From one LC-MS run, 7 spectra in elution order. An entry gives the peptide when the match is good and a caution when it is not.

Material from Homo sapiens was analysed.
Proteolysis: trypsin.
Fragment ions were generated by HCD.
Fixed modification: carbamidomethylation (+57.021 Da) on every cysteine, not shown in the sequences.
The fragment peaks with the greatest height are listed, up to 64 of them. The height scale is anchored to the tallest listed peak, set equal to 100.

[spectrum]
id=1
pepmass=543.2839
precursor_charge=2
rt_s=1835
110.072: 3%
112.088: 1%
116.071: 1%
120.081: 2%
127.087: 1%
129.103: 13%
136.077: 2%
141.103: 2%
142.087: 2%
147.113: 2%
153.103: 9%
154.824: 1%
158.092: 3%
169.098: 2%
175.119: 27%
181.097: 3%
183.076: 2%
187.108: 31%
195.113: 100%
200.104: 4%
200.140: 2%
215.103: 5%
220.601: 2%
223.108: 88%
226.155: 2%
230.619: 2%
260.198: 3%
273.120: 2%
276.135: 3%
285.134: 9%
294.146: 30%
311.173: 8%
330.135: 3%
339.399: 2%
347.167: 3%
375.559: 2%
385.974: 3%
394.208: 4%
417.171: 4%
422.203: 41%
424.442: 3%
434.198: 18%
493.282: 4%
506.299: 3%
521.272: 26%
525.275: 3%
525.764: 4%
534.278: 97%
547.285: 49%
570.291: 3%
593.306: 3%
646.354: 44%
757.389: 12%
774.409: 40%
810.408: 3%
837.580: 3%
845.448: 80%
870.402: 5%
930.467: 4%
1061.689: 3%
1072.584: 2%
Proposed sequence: [Acetyl]-TPAQVLSGDR
Match confidence: confident
Other candidates: n/a
Modifications: acetylation on the N-terminus
Precursor mass error: +1.8 ppm
Protein match: Protein FAM90A1 (FAM90A1, Q86YD7)
Observed mass: 1084.553 Da
Peak annotations: {"534.278": "precursor-H2O 2+", "223.108": "b2-H2O", "845.448": "y8", "547.285": "y5", "646.354": "y6", "422.203": "b4-H2O", "774.409": "y7", "294.146": "b3-H2O", "175.119": "y1", "521.272": "b5-H2O", "434.198": "y4", "757.389": "y7-NH3", "417.171": "y4-NH3", "200.104": "int(AQ)", "158.092": "y1-NH3", "347.167": "y3", "330.135": "y3-NH3", "273.120": "y2-NH3", "169.098": "int(PA)", "141.103": "int(PA-CO)", "112.088": "imm(R-NH3)", "116.071": "a1"}

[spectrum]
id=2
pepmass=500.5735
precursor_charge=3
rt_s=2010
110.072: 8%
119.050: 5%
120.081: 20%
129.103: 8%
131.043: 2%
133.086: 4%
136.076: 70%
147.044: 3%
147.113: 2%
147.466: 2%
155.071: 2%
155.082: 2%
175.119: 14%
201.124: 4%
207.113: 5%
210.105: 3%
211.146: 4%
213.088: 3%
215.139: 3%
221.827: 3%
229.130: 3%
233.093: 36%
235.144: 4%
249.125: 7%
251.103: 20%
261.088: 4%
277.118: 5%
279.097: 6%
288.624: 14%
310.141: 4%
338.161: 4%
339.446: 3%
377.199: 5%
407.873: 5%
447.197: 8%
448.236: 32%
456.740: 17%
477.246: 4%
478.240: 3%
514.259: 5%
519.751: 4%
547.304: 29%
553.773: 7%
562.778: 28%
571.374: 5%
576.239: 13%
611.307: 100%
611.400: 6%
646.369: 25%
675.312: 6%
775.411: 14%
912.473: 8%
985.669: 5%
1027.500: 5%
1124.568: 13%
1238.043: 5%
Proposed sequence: YN[Deamidated]PPDHEVVAMAR
Match confidence: tentative
Other candidates: YNPPDHEVVAMAR as its M+1 isotope, doubtful
A deamidated peptide is hard to tell from a heavier isotope of the unmodified one.
Observed mass: 1498.699 Da
Peak annotations for the leading candidate: {"611.307": "y11 2+", "136.076": "imm(Y)", "448.236": "y4", "547.304": "y5", "562.778": "y10 2+", "646.369": "y6", "251.103": "a2", "456.740": "y8 2+", "175.119": "y1", "775.411": "y7", "576.239": "int(PPDHE)", "1124.568": "y10", "110.072": "imm(H)", "447.197": "int(PPDH)", "912.473": "y8", "553.773": "y10-H2O 2+", "279.097": "b2", "675.312": "int(PPDHEV)", "407.873": "y11 3+", "377.199": "y3", "1027.500": "y9", "514.259": "y9 2+", "261.088": "b2-H2O", "310.141": "int(N[Deamidated]PP)", "229.130": "y2-NH3", "213.088": "int(N[Deamidated]P)"}

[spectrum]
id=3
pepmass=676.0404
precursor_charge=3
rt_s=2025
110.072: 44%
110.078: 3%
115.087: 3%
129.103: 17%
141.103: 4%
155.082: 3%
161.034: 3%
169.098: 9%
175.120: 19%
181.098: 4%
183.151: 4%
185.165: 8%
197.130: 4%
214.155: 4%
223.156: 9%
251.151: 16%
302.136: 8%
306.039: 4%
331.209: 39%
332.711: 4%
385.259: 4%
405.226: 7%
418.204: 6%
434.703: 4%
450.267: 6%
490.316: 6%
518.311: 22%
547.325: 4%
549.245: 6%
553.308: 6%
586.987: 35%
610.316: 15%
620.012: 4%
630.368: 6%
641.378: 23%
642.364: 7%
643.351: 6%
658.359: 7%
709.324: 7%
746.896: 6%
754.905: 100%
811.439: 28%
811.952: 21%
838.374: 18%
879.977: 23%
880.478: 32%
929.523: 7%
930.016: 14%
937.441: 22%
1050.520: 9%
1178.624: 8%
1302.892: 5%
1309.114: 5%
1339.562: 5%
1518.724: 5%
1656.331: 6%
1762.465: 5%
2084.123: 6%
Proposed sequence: APVHLPQRPEMKPVDVGR
Match confidence: fairly confident
Other candidates: n/a
Modifications: none
Precursor mass error: +2.6 ppm
Protein match: Bromodomain-containing protein 4 (BRD4, O60885)
Observed mass: 2025.099 Da
Peak annotations: {"754.905": "y13 2+", "110.072": "imm(H)", "331.209": "y3", "586.987": "y15 3+", "880.478": "y15 2+ isotope", "811.439": "y14 2+", "879.977": "y15 2+", "518.311": "b5", "175.120": "y1", "251.151": "int(HL)", "930.016": "y16 2+ isotope", "169.098": "b2", "223.156": "int(HL-CO)", "642.364": "y6", "929.523": "y16 2+", "405.226": "b4", "490.316": "a5", "450.267": "b8 2+", "141.103": "a2", "620.012": "y16 3+", "197.130": "int(PV)"}

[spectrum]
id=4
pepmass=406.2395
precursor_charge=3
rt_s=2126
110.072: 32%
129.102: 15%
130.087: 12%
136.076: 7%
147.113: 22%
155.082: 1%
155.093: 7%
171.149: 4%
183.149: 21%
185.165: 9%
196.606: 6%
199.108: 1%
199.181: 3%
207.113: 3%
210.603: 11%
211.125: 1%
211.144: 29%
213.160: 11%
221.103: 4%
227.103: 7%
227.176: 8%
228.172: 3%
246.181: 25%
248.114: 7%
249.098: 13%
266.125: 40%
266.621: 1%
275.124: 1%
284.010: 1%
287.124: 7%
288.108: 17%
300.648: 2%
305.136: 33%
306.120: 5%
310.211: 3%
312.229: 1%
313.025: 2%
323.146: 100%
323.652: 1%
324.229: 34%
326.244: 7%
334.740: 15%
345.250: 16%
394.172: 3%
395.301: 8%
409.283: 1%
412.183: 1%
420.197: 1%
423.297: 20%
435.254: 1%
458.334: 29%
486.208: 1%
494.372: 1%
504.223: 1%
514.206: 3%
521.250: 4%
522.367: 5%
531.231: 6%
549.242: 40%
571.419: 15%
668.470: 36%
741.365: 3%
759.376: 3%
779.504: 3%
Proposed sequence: HQGPEPLLVVK
Match confidence: confident
Other candidates: n/a
Modifications: none
Precursor mass error: -0.7 ppm
Observed mass: 1215.697 Da
Peak annotations: {"323.146": "b3", "549.242": "b5", "266.125": "b2", "668.470": "y6", "324.229": "int(PLL)", "305.136": "b3-H2O", "110.072": "imm(H)", "458.334": "y4", "211.144": "int(PL)", "246.181": "y2", "147.113": "y1", "183.149": "int(PL-CO)", "423.297": "int(PLLV)", "345.250": "y3", "334.740": "y6 2+", "571.419": "y5", "129.102": "y1-H2O", "249.098": "b2-NH3", "130.087": "y1-NH3", "213.160": "int(LV)", "210.603": "b4 2+", "185.165": "int(LV-CO)", "227.176": "int(LL)", "227.103": "int(PE)", "248.114": "b2-H2O", "326.244": "int(LLV)", "531.231": "b5-H2O", "306.120": "b3-NH3", "522.367": "int(PLLVV)", "521.250": "a5", "759.376": "b7", "741.365": "b7-H2O", "228.172": "y2-H2O", "199.181": "int(LL-CO)", "779.504": "y7-H2O", "155.082": "int(GP)", "275.124": "b5 2+", "312.229": "int(LVV)", "323.652": "b6 2+", "199.108": "int(PE-CO)", "420.197": "b4", "412.183": "int(QGPE)"}

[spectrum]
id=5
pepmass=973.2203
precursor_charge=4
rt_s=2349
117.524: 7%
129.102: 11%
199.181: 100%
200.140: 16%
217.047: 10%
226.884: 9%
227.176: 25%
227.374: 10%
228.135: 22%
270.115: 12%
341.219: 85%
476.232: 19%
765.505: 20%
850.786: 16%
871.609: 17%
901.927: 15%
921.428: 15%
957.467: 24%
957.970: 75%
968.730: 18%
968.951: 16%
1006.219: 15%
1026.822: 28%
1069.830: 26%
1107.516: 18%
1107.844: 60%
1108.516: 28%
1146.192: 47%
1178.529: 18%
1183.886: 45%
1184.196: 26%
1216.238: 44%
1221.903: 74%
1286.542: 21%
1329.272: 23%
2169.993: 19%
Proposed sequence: IINLDNESQTTSSSNNEKPGEQEKEEDIAVLAEEK as its M+1 isotope
Match confidence: tentative
Other candidates: n/a
Observed mass: 3888.852 Da (M+1 peak)
Peak annotations: {"199.181": "a2", "341.219": "b3", "957.970": "y17 2+ isotope", "1107.844": "y30 3+ isotope", "227.176": "b2", "957.467": "y17 2+", "476.232": "y4", "1107.516": "y30 3+", "129.102": "y1-H2O"}

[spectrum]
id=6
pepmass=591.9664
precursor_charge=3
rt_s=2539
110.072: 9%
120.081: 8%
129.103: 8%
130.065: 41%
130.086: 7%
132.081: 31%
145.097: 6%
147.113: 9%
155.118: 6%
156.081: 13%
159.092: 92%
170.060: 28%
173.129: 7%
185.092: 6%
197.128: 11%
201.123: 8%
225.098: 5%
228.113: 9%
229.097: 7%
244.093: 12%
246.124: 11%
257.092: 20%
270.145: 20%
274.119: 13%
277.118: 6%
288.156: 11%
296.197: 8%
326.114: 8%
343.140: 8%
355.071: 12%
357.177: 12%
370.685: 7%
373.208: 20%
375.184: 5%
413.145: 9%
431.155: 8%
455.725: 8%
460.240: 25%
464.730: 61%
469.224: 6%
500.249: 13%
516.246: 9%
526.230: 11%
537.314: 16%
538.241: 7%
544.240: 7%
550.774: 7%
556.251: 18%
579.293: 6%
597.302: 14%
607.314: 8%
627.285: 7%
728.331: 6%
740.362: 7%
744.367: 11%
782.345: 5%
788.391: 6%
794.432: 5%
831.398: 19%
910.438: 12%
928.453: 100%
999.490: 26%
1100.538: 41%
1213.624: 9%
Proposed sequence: WSSSLLTAPSFHSPEK
Match confidence: confident
Other candidates: n/a
Modifications: none
Precursor mass error: +2.3 ppm
Protein match: Protein FAM90A1 (FAM90A1, Q86YD7)
Observed mass: 1772.877 Da
Peak annotations: {"928.453": "y8", "159.092": "imm(W)", "464.730": "y8 2+", "1100.538": "y10", "999.490": "y9", "460.240": "y4", "270.145": "int(TAP)", "373.208": "y3", "831.398": "y7", "556.251": "int(PSFHS)", "597.302": "y5", "500.249": "y9 2+", "274.119": "b2", "357.177": "int(TAPS)", "910.438": "y8-H2O", "246.124": "a2", "288.156": "int(SSL)", "744.367": "y6", "147.113": "y1", "1213.624": "y11", "110.072": "imm(H)", "129.103": "y1-H2O", "455.725": "y8-H2O 2+", "343.140": "b3-H2O", "201.123": "int(SL)", "120.081": "imm(F)", "607.314": "y11 2+", "550.774": "y10 2+", "130.086": "y1-NH3", "173.129": "int(SL-CO)", "185.092": "int(PS)", "579.293": "y5-H2O", "225.098": "int(HS)"}

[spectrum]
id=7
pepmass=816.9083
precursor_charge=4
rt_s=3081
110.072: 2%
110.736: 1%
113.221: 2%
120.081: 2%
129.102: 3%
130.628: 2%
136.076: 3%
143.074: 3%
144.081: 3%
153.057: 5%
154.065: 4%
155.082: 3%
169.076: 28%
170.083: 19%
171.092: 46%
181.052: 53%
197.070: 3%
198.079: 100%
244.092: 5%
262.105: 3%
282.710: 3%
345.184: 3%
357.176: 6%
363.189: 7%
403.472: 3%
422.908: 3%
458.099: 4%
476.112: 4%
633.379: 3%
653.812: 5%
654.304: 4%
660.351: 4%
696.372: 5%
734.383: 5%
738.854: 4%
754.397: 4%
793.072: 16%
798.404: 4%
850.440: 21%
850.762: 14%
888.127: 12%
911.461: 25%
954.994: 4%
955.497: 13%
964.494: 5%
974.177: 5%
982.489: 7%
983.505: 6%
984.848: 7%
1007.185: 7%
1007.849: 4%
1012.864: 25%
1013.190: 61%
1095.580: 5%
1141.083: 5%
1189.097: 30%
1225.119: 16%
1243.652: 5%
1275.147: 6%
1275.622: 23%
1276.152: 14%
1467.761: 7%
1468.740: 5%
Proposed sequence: [Acetyl]-WSSSLLTAPSFHSPEKPGAFLAQSPHVSEK
Match confidence: fairly confident
Other candidates: n/a
Modifications: acetylation on the N-terminus
Precursor mass error: -6.4 ppm
Protein match: Protein FAM90A1 (FAM90A1, Q86YD7)
Observed mass: 3263.604 Da
Peak annotations: {"1013.190": "y29 3+ isotope", "1189.097": "y22 2+", "911.461": "y8", "1012.864": "y29 3+", "850.440": "y24 3+", "793.072": "y22 3+", "1276.152": "b24-H2O 2+", "888.127": "y25 3+", "363.189": "y3", "982.489": "y9", "1467.761": "y14", "1275.147": "y24 2+", "357.176": "int(TAPS)", "696.372": "y6", "734.383": "y14 2+", "244.092": "int(SSS-H2O)", "964.494": "y9-H2O", "1095.580": "y10", "954.994": "y18 2+", "262.105": "int(SSS)", "129.102": "y1-H2O", "110.072": "imm(H)", "120.081": "imm(F)"}